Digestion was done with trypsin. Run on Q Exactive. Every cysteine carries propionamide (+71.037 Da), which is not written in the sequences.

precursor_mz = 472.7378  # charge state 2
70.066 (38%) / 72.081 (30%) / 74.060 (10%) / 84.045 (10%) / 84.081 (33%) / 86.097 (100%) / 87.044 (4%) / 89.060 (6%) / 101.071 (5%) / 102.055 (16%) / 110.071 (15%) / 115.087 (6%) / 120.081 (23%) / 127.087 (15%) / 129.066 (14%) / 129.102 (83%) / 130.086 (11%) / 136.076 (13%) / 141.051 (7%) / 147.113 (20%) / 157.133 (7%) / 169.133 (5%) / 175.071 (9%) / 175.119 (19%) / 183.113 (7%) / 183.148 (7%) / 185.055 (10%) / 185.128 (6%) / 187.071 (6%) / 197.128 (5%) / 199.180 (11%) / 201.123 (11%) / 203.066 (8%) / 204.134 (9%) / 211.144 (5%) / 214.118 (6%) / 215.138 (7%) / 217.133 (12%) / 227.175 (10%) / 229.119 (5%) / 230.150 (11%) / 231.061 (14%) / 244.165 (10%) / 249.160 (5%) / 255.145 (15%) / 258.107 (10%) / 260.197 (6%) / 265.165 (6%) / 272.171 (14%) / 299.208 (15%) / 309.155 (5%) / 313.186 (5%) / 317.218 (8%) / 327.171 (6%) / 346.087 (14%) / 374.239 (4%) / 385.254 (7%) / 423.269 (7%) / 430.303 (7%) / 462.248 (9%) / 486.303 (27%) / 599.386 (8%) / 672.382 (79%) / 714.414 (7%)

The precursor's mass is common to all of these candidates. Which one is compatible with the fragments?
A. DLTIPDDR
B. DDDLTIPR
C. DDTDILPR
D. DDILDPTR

DDDLTIPR, listed as B. In terms of matched b and y ions, the counts are 2 for A, 8 for B, 5 for C and 3 for D.

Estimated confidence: high
Matched peaks: 70.066: P immonium; 74.060: T immonium; 86.097: L/I immonium; 175.119: y1; 203.066: a2; 231.061: b2; 255.145: y2-NH3; 272.171: y2; 346.087: b3; 385.254: y3; 486.303: y4; 599.386: y5; 714.414: y6